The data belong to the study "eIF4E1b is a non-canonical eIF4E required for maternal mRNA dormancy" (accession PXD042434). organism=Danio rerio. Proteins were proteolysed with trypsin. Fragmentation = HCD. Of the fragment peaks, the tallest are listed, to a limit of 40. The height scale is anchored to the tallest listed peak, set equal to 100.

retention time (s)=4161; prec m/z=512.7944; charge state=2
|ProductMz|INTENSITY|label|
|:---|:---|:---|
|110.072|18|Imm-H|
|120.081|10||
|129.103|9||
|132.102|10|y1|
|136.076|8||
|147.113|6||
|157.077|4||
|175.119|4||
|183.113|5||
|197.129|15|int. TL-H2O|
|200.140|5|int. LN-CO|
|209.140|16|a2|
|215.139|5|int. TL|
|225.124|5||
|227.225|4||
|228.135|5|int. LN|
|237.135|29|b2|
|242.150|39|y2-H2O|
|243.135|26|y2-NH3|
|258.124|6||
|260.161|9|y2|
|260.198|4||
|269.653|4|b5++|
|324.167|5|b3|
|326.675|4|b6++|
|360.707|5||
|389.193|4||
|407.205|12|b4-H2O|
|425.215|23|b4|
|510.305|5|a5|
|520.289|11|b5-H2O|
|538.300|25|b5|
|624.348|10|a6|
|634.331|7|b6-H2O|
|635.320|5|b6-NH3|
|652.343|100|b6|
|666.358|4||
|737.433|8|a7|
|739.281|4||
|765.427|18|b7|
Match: HVSTLNIQL, probability 99%
Elemental formula: C45H77N13O14 | Calculated monoisotopic mass: 1023.5713 Da | Precursor error: +2.9 ppm | Bond coverage: 7 of 8 | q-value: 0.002 | Species: Danio rerio | Peptide ends: one end was not made by the enzyme | Order taken from the database: H1-V2